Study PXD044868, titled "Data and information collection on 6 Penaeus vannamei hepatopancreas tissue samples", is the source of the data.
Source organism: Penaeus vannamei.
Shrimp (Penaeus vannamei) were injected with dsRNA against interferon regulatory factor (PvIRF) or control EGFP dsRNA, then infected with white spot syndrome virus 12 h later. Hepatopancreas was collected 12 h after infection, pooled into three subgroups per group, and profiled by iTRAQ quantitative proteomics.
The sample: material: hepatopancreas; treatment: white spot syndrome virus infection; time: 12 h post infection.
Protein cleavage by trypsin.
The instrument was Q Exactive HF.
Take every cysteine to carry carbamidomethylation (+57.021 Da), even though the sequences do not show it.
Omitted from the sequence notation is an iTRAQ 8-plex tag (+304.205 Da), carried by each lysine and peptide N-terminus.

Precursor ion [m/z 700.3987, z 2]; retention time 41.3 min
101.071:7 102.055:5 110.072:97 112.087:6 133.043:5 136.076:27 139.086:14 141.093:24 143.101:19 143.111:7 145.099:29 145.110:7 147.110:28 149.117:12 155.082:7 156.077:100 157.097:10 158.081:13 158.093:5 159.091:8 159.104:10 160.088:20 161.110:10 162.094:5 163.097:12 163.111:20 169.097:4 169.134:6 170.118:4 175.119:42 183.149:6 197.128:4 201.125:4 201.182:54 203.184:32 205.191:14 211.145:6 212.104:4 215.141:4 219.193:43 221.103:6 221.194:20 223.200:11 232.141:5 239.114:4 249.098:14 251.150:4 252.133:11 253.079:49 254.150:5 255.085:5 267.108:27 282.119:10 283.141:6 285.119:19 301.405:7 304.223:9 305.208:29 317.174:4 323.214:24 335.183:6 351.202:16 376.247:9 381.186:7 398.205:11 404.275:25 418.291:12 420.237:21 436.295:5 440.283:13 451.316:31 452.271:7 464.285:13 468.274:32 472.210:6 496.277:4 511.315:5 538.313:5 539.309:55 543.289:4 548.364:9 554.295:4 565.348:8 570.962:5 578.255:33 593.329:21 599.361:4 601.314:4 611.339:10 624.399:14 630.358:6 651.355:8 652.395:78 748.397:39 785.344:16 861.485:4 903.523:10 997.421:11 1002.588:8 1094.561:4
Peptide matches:
1. YALPPGVLEH (prob. 0.99)
Chemical formula: C59[13C]7H102N15[15N]O17; Calculated mass: 1398.7814 Da; Precursor error: +1.0 ppm; Matched intensity: 40%; Bonds covered: 9 of 9; Stretches of unproven order: none
Peak annotations:
mz,ion
102.055,E immonium
110.072,H immonium
136.076,Y immonium
156.077,y_1
252.133,int(PPG)
254.150,int(PGV)
267.108,y_2-H2O
285.119,y_2
317.174,y_6-H2O(2+)
351.202,int(PPGV)
398.205,y_3
440.283,a_1
464.285,int(PPGVL)
468.274,b_1
496.277,int(PGVLE)
511.315,a_2
539.309,b_2
554.295,y_5
593.329,int(PPGVLE)
624.399,a_3
651.355,y_6
652.395,b_3
748.397,y_7
861.485,y_8
903.523,b_6
1002.588,b_7